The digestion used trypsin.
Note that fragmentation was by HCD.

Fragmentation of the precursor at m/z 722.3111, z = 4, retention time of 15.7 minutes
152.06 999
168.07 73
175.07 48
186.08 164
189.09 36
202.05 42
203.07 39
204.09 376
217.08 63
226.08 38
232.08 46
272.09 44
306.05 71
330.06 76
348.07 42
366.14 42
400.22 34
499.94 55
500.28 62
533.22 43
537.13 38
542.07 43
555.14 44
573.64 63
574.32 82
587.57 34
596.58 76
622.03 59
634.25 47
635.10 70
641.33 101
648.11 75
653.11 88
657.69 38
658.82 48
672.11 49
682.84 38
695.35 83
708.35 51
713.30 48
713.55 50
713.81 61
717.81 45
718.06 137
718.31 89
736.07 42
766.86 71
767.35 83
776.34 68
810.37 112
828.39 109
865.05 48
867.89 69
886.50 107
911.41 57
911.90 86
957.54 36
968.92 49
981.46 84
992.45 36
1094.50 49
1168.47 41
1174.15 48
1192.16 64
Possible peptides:
- KAAESSSDSSDSDSSEDDEAPSKPAGTTK	90%
Mods: none | Formula: C112H180N32O57 | Precursor error: -0.6 ppm | Matched intensity: 23% | Bonds covered: 11 of 28 | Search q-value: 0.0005 | Residues whose order the peaks leave open: K1-E4, S5-D8, S15-E16, D17-E19, P21-K23, P24-K29
Identified fragments:
| m/z | ion |
|---|---|
| 718.06 | p-NH3++++ |
| 810.37 | y16++ |
| 886.50 | y9 |
| 718.31 | p-NH3++++ 13C |
| 767.35 | y15++ 13C |
| 574.32 | y6 |
| 766.86 | y15++ |
| 867.89 | y17++ |
| 776.34 | b8 |
| 911.41 | y18++ |
| 968.92 | y19++ |
| 658.82 | y13++ |
| 634.25 | b13++ |
| 717.81 | p-H2O++++ |
| 533.22 | b11++ |
| 957.54 | y10 |
| 400.22 | b4 |